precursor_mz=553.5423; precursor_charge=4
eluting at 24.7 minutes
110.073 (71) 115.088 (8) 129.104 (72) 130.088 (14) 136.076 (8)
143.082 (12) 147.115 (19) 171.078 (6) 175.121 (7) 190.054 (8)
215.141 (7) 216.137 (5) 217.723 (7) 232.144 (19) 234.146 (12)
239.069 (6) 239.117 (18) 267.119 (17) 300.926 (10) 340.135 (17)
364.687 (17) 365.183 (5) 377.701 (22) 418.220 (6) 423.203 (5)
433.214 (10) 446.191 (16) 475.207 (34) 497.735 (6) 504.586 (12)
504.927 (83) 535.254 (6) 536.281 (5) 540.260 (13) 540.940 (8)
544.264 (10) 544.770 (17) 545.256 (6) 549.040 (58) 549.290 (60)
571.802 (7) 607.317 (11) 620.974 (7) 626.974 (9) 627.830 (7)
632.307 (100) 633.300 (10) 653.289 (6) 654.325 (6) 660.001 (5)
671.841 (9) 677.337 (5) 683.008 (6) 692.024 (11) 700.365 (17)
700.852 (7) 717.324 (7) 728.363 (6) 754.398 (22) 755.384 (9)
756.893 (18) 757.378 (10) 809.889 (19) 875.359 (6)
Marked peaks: y1+ = 147.115, y2+ = 234.146, y6+ = 728.363, y6++ = 364.687, y7++ = 433.214, y8++ = 497.735, y14++ = 809.889, y14+++ = 540.260, y18+++ = 692.024, b2+ = 239.117, b14+++ = 540.940, b16+++ = 626.974, b17+++ = 660.001, y1-H2O+ = 129.104, y1-NH3+ = 130.088, y2-H2O+ = 216.137, y11-NH3++ = 653.289, y12-NH3++ = 717.324, precursor-H2O++++ = 549.040, precursor-NH3++++ = 549.290, H immonium = 110.073
Possible sequences: {"HTIIKPAQQAEEHHEEVSK": "almost certain, 99%"}
Modified residues: none; Theoretical neutral mass: 2210.1080 Da; Error: +14.5 ppm; Bonds covered: 10 of 18; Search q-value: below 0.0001; Protein match: DUF3042 family protein (KII88_07185, A0AB35G150); Residues: 28-46; Observed mass: 2210.140 Da; Order not fixed by the main ion series: I3-K5, P6-E11

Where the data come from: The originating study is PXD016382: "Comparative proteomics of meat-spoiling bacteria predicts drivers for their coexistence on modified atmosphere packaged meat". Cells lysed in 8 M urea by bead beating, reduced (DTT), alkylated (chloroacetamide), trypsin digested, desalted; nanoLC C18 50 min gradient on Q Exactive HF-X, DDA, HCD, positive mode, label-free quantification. The protein sample was treated with trypsin for digestion. Measured on Q Exactive HF-X (HCD).